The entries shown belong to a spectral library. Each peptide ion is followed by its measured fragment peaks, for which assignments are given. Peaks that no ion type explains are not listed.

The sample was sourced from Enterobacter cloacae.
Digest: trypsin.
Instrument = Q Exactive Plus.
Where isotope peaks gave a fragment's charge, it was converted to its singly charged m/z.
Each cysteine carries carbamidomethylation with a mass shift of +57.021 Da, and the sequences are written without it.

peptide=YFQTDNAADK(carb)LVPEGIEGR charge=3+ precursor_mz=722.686
    175.120 [5] = y1
    199.108 [2] = internal-PE-CO
    227.103 [2] = internal-PE
    232.141 [3] = y2
    283.145 [4] = a2
    311.142 [2] = b2
    439.202 [2] = b3
    531.292 [11] = y5
    660.334 [5] = y6
    739.387 [3] = y7-H2O
    740.372 [3] = y7-NH3
    757.387 [100] = y7
    823.328 [2] = b7-NH3
    840.353 [4] = b7
    856.456 [11] = y8
    864.437 [2] = y16²⁺
    911.397 [2] = b8
    969.544 [2] = y9
    996.489 [5] = b18²⁺
    1026.411 [6] = b9
    1180.492 [2] = b10-NH3
    1197.525 [4] = b10
Probability correct: 0.90